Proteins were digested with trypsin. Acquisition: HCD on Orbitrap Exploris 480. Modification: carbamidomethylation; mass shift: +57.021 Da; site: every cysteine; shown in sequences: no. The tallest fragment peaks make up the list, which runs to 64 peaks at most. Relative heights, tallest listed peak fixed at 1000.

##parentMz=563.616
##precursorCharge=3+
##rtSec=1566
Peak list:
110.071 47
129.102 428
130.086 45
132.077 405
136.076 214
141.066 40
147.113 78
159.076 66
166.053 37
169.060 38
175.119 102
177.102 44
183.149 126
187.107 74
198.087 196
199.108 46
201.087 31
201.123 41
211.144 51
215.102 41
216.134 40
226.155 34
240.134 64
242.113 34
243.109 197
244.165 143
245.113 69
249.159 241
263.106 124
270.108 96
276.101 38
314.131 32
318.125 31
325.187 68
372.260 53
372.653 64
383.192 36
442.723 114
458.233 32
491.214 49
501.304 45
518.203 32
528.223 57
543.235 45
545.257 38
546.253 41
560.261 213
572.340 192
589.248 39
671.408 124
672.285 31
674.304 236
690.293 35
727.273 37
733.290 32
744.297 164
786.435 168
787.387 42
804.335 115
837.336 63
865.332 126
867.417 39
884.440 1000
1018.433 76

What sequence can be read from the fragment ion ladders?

Precursor at m/z 563.616 and 3+, hence neutral mass 1687.826 Da.

y ladder as read from the C-terminus, with water plus a proton (19.018) as the base:
y1 147.113: +128.095 = K
y2 244.165: +97.052 = P
y3 372.260: +128.095 = K
y4 501.304: +129.044 = E
y5 572.340: +71.036 = A
y6 671.408: +99.068 = V
y7 786.435: +115.027 = D
Step from the final y ion to the whole peptide (MH+): 902.40 = unidentified residues

Series: b; read from: N-terminus; start: a proton (1.007):
b2 216.134: +215.127 = maybe K + S; order not shown
b ion 589.248: +373.114 = unidentified residues
b ion 690.293: +101.045 = T
b ion 804.335: +114.042 = N
b ion 1018.433: +214.098 = maybe D + V; order not shown

Across the two ladders, b 804.335 to the complement of y 786.435: 99.07 = V

Combined: <gap 215.127><gap 373.114>TNVDVAEKPK. These steps give only the mass of each gap.

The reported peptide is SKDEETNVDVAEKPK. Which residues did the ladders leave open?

SK accounts for the 215.127 gap (calc. 215.127).
DEE accounts for the 373.114 gap (calc. 373.112).
Calculated mass 1687.826 Da; observed 1687.826 Da.

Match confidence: secure, 99%
Assigned peaks:
- 147.113: y1
- 244.165: y2
- 372.260: y3
- 501.304: y4
- 572.340: y5
- 671.408: y6
- 786.435: y7
- 216.134: b2
- 589.248: b5
- 690.293: b6
- 804.335: b7
- 1018.433: b9
- 129.102: y1-H2O
- 130.086: y1-NH3
- 226.155: y2-H2O
- 199.108: b2-NH3
- 314.131: b3-NH3
- 672.285: b6-H2O